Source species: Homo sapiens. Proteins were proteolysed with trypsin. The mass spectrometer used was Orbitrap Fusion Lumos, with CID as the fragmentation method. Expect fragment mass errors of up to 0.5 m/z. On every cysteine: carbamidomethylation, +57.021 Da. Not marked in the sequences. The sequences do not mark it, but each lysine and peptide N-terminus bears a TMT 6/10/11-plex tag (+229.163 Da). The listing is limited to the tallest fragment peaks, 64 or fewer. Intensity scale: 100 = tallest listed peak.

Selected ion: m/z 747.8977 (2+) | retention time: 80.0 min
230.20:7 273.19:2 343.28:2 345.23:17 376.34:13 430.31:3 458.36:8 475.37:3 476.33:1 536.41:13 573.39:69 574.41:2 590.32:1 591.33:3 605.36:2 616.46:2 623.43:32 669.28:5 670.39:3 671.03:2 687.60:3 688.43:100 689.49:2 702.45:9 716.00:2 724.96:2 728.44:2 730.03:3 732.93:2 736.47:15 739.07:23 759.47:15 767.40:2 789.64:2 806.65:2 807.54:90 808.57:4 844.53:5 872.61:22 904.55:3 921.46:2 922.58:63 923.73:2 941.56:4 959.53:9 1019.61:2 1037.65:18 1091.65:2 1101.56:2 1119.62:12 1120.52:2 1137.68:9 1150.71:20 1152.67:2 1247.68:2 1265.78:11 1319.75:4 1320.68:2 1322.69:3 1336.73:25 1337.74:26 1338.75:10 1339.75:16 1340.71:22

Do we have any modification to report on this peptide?
No.

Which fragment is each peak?
376.34: y1
536.41: y2
623.43: y3
736.47: y4
807.54: y5
922.58: y6
1037.65: y7
1150.71: y8
345.23: b1
458.36: b2
573.39: b3
688.43: b4
759.47: b5
872.61: b6
959.53: b7
1119.62: b8
605.36: y3-H2O
904.55: y6-H2O
1019.61: y7-H2O
941.56: b7-H2O
1101.56: b8-H2O
430.31: a2
844.53: a6
739.07: parent-H2O++
574.41: b3 isotope
689.49: b4 isotope
808.57: y5 isotope
923.73: y6 isotope
1120.52: b8 isotope

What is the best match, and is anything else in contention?
  DLDDALSCK (99%)